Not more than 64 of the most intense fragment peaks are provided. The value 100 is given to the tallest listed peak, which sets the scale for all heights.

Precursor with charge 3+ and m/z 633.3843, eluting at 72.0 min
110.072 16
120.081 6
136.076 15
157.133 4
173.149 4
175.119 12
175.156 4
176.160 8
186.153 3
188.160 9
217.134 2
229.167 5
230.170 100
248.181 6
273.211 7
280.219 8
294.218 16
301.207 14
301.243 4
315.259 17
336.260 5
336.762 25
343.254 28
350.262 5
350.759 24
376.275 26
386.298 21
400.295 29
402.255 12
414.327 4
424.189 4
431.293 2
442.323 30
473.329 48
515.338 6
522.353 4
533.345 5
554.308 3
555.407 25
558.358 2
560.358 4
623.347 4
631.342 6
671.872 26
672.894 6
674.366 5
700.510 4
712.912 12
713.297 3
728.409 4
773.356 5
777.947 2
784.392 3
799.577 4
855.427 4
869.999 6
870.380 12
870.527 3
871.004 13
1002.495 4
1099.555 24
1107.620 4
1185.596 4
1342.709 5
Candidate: [+229.1629]-K[+229.1629]LVPFATELHER - 0.99
Mods: a TMT 6/10/11-plex tag on the N-terminus and a TMT 6/10/11-plex tag on K1; Calculated monoisotopic mass: 1897.1191 Da; Precursor mass error: +6.3 ppm; Share of listed intensity explained: 35%; Bond coverage: 8 of 11; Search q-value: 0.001; Protein's organism: Felis catus; Observed mass: 1897.131 Da
Fragment matches: 175.119 (y1+), 554.308 (y4+), 784.392 (y6+), 855.427 (y7+), 1002.495 (y8+), 1099.555 (y9+), 294.218 (b1++), 700.510 (b2+), 350.759 (b2++), 799.577 (b3+), 400.295 (b3++), 522.353 (b5++), 424.189 (y3-NH3+), 110.072 (imm(H)), 120.081 (imm(F)), 230.170 (cleaved tag)

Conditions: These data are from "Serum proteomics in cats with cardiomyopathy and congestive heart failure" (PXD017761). Source organism: Felis catus. Proteins were cut into peptides with trypsin. Acquisition was done on Q Exactive.